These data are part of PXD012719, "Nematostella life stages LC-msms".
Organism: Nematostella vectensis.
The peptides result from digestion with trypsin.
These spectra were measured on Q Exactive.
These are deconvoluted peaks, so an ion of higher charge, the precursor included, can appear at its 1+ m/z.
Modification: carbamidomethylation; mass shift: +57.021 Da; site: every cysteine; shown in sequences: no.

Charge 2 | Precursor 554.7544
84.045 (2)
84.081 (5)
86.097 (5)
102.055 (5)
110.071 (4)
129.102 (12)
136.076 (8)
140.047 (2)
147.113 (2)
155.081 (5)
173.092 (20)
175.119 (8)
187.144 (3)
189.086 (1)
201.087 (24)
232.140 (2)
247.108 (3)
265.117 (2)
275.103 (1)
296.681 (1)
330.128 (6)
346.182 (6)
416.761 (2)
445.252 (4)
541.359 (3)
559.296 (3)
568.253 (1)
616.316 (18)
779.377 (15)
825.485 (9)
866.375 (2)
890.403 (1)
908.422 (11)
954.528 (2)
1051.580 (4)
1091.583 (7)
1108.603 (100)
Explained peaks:
b(2)	201.087
a(2)	173.092
y(6)	616.316
y(7)	779.377
y(8)	908.422
y(1)	175.119
immonium Y	136.076
b(3)	330.128
y(3)	346.182
immonium E	102.055
y(4)	445.252
y(5)	559.296
y(2)	232.140
immonium E-H2O	84.045
y(8)-H2O	890.403
Likeliest peptide: AEEYGNVNGR (confidence 99%)
Chemical formula: C45H69N15O18; Precursor mass error: -0.2 ppm; Explained intensity: 43%; Backbone bonds with an ion: 8 of 9; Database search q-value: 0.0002; Taxon: Nematostella vectensis; Observed mass: 1107.494 Da; Residues the ladder does not order: A1-E2